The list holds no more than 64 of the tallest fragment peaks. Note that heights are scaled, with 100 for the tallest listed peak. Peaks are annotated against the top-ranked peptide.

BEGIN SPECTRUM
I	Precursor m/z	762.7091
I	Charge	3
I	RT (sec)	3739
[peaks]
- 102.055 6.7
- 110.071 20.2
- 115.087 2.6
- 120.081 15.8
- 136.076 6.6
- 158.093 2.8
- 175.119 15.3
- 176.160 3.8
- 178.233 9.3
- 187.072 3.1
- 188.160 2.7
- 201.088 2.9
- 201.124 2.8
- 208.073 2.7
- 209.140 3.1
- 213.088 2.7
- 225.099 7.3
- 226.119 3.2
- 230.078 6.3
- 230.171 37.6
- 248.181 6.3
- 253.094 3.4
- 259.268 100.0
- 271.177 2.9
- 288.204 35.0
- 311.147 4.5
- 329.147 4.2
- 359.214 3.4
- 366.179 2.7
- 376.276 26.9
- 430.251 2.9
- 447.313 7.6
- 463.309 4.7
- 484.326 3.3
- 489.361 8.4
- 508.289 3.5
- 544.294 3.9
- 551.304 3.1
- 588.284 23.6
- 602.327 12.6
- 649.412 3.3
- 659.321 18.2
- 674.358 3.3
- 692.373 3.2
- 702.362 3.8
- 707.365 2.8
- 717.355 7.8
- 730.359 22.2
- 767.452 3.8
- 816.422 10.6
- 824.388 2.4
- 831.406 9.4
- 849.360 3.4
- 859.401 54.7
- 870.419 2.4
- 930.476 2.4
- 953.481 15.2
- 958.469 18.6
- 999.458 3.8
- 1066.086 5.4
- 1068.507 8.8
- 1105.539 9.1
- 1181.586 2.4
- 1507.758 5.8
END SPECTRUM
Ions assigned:
y1	175.119
y2	288.204
y5	602.327
y6	717.355
y7	816.422
y8	953.481
y9	1068.507
y10	1181.586
b1	359.214
b3	588.284
b4	659.321
b5	730.359
b6	859.401
b7	958.469
b8	1105.539
y1-NH3	158.093
y2-NH3	271.177
a5	702.362
a6	831.406
a7	930.476
int(DA)	187.072
int(AE)	201.088
int(DH-CO)	225.099
int(ND)	230.078
int(DH)	253.094
int(IDH)	366.179
immonium E	102.055
immonium H	110.071
immonium F	120.081
tag ion	230.171
Rank 1: [TMT6plex]-ENDAAEVFIDHVDQADIR
ID confidence: high
Elemental formula: C95[13C]4H153N26[15N]O35; Theoretical neutral mass: 2285.1127 Da; Error: -3.2 ppm; Share of listed intensity explained: 60%; Bond coverage: 14 of 17; Precursor neutral mass: 2285.105 Da; Order not shown by the fragments: N2-D3, Q14-D16

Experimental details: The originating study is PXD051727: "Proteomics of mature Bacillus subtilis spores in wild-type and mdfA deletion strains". Sample from Bacillus subtilis PY79. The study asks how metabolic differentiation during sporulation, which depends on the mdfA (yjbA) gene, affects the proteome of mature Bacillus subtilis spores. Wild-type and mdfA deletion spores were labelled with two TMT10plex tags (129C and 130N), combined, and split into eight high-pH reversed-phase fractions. Recorded for this sample: strain: PY79; material: mature spores; extract: high pH reversed-phase peptide fraction; fraction: 1. Digestion of the proteins employed trypsin. Measurements were performed with Orbitrap Fusion as the instrument.